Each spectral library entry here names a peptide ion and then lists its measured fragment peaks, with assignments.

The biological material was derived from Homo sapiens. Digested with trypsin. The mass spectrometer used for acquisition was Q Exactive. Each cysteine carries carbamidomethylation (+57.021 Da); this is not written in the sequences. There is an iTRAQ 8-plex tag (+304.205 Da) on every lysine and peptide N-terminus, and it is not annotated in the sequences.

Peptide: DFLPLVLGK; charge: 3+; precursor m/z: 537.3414
(102.055 5)
(129.102 4)
(130.065 4)
(136.076 11)
(139.086 4)
(141.093 11)
(141.102 9)
(143.100 13)
(145.100 9)
(145.109 10)
(147.109 14)
(149.116 5)
(153.108 5)
(159.092 9)
(183.149 21) (int LP-CO)
(185.165 6)
(187.071 4)
(187.144 5)
(201.183 48)
(203.183 21)
(205.190 8)
(211.144 24) (int LP)
(215.121 5)
(219.193 34)
(221.194 14)
(223.201 7)
(290.153 5)
(299.062 5)
(305.209 15) (whole tag)
(310.212 5) (int PLV)
(340.699 6)
(376.246 12)
(389.224 8)
(390.299 5)
(404.278 7)
(418.293 37)
(420.237 45) (b1)
(451.315 57) (y1)
(489.330 13)
(507.334 4)
(508.337 70) (y2)
(531.377 39)
(539.310 14) (a2)
(564.401 9)
(565.351 8)
(566.298 4)
(567.305 57) (b2)
(616.467 4)
(621.422 26) (y3)
(632.389 5)
(644.462 27)
(652.393 15) (a3)
(665.447 4)
(675.407 4)
(678.446 5)
(679.382 5)
(680.389 100) (b3)
(720.492 8) (y4)
(757.545 4)
(777.444 8) (b4)
(804.453 12)
(862.535 7) (a5)
(890.527 30) (b5)
(989.594 5) (b6)
P(correct): 0.99

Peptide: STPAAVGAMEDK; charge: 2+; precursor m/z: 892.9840
(139.087 5)
(141.093 11)
(141.102 3)
(143.100 16)
(145.100 13)
(145.109 10)
(147.109 11)
(149.116 5)
(158.092 4)
(159.105 4)
(160.088 4)
(161.111 5)
(162.094 4)
(163.098 7)
(163.111 5)
(175.119 23)
(188.110 3)
(201.183 35)
(203.184 16)
(205.190 9)
(219.193 17)
(221.194 8)
(240.134 5)
(271.175 6)
(288.203 100)
(305.208 11)
(321.202 4)
(374.231 13)
(376.244 4)
(390.298 4)
(392.241 14) (b1)
(403.230 3)
(418.293 22)
(420.236 5)
(431.249 4)
(449.258 3)
(451.315 20) (y1)
(457.268 3)
(465.296 4) (a2)
(475.277 10) (b2-H2O)
(489.331 8)
(493.290 13) (b2)
(566.345 3) (y2)
(604.357 22)
(661.378 7) (b4)
(670.422 7)
(695.389 4) (y3)
(704.426 3) (a5)
(717.447 5)
(718.445 6)
(732.416 12) (b5)
(735.466 5)
(736.456 4)
(831.502 8)
(832.520 11)
(874.536 7)
(875.530 9)
(876.514 3)
(954.481 6) (y6)
(959.548 3) (b8)
(1292.681 5) (y10)
(1339.830 3)
(1480.775 5)
(1481.757 3)
P(correct): 0.99

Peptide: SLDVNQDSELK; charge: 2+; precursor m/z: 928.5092
(101.088 5)
(139.087 17)
(141.093 24)
(141.102 13)
(143.100 40)
(145.100 37)
(145.110 20)
(147.109 31)
(149.117 15)
(157.097 7)
(159.104 10)
(160.088 9)
(161.111 13)
(162.095 10)
(163.098 14)
(163.111 25)
(165.118 5)
(175.119 7)
(188.110 9)
(189.090 7)
(201.183 100)
(203.184 45)
(205.190 30)
(215.121 5)
(219.193 50)
(221.194 17)
(223.201 14)
(233.132 5)
(251.142 8)
(304.227 9)
(305.208 24)
(362.229 5)
(374.231 27)
(390.297 8)
(392.242 29) (b1)
(418.293 29)
(434.253 6)
(442.268 10)
(451.315 48) (y1)
(477.332 7) (a2)
(487.315 8) (b2-H2O)
(501.328 6)
(505.327 13) (b2)
(519.341 5)
(564.398 14) (y2)
(618.409 5)
(620.353 82) (b3)
(646.394 5)
(652.363 5)
(691.414 6)
(706.437 6)
(719.420 18) (b4)
(733.438 9)
(780.468 16) (y4)
(833.473 15)
(961.518 6) (b6)
(1076.553 11) (b7)
(1121.606 5)
(1137.591 5) (y7)
(1236.668 6) (y8)
(1292.621 7) (b9)
(1405.692 5) (b10)
(1534.776 5)
(1551.818 19)
P(correct): 0.99

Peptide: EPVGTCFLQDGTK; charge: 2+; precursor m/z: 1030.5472
(103.088 2)
(105.095 2)
(110.072 2)
(133.043 2) (Imm-C(cam))
(136.076 2)
(139.087 9)
(141.093 16)
(141.102 7)
(143.100 25)
(145.100 22)
(145.109 14)
(147.109 20)
(149.117 8)
(157.097 2)
(159.104 6)
(160.088 7)
(161.110 6)
(162.095 9)
(163.098 12)
(163.111 10)
(165.117 2)
(169.133 7)
(175.118 9)
(188.110 4)
(197.128 4)
(201.183 57)
(203.184 25)
(205.190 13)
(219.193 28)
(221.194 10)
(223.200 5)
(304.226 6)
(305.210 16) (whole tag)
(322.188 5)
(376.247 5)
(404.277 7)
(406.258 13) (a1)
(418.293 6)
(420.237 8)
(426.772 2)
(433.250 6)
(434.252 100) (b1)
(451.315 22) (y1)
(508.338 2)
(531.308 4) (b2)
(602.378 5) (a3)
(609.386 22) (y3)
(630.371 6) (b3)
(662.302 2)
(664.363 3)
(687.393 4) (b4)
(714.404 21)
(724.408 6) (y4)
(763.938 5)
(835.450 2)
(852.490 4)
(965.550 4) (y6)
(1018.088 2)
(1018.456 3)
(1095.542 2) (b7)
(1148.704 7)
(1149.683 6)
(1529.755 2)
(1626.830 6) (y12)
P(correct): 0.99

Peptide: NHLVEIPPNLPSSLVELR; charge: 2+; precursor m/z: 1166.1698
(110.072 69) (Imm-H)
(126.055 10)
(136.076 20)
(138.055 49)
(139.086 15)
(141.093 19)
(141.103 8)
(143.100 39)
(145.100 29)
(145.110 9)
(147.109 27)
(149.116 6)
(157.097 7) (int PS-CO)
(158.093 6) (y1-NH3)
(159.092 6)
(159.104 9)
(160.088 17)
(161.111 6)
(162.094 20)
(163.098 36)
(163.111 24)
(168.065 9)
(175.119 34) (y1)
(185.092 8) (int PS)
(201.183 71)
(203.184 28)
(204.086 17)
(205.191 17)
(219.194 45)
(251.148 5) (int HL)
(288.206 27) (y2)
(304.224 6)
(305.208 31)
(309.157 5) (int PPN)
(323.220 6)
(362.230 9)
(374.231 6)
(391.257 6) (a1)
(419.253 63) (b1)
(420.243 6)
(451.316 30)
(528.315 27) (a2)
(556.311 74) (b2)
(641.397 25) (a3)
(669.395 52) (b3)
(740.467 7) (a4)
(768.468 33) (b4)
(769.457 6)
(880.472 15) (b5-NH3)
(897.508 88) (b5)
(900.513 17) (y8)
(982.605 6)
(1010.587 36) (b6)
(1034.559 5)
(1157.654 6) (precursor-NH3++)
(1224.693 9) (y11)
(1303.726 6) (y12-H2O)
(1304.705 20) (y12-NH3)
(1321.754 100) (y12)
(1563.852 7) (y14)
(1564.879 7)
(1662.909 18) (y15)
(1663.938 7)
(1995.350 5)
P(correct): 0.99